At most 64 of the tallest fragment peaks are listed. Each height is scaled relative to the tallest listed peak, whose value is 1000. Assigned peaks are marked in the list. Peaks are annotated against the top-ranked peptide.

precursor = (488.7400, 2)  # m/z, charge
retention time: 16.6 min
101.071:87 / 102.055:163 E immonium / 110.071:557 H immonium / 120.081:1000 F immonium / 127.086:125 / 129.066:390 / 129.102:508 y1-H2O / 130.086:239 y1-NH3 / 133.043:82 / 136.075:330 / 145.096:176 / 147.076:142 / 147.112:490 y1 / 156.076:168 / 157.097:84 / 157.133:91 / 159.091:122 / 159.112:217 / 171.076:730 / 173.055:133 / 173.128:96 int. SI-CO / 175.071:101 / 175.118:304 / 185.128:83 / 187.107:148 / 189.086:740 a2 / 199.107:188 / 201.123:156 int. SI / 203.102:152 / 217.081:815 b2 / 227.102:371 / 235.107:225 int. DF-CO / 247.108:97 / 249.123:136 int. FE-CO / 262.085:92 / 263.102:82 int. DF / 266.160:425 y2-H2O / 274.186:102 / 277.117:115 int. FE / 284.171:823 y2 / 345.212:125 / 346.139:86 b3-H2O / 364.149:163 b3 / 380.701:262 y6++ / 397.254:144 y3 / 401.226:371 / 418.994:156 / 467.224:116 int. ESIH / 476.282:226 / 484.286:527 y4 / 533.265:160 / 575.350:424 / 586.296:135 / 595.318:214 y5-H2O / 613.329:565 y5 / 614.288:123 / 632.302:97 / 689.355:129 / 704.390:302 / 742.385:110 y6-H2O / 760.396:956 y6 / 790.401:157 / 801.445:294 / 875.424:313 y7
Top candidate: TDFESIHK (0.99)
Theoretical neutral mass: 975.4662 Da | Intensity explained: 58% | Cleavages seen: 7 of 7 | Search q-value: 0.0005 | From protein: Uncharacterized protein LOC116303982 (LOC116303982, A0A6P8IRA4) | Measured neutral mass: 975.465 Da

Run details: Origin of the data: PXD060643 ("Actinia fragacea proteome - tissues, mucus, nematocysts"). The sample derives from Actinia fragacea. Sample details: extract: SDT buffer protein extract, trypsin digest. Proteins were subjected to digestion with trypsin. Recorded with HCD fragmentation (instrument: Q Exactive HF).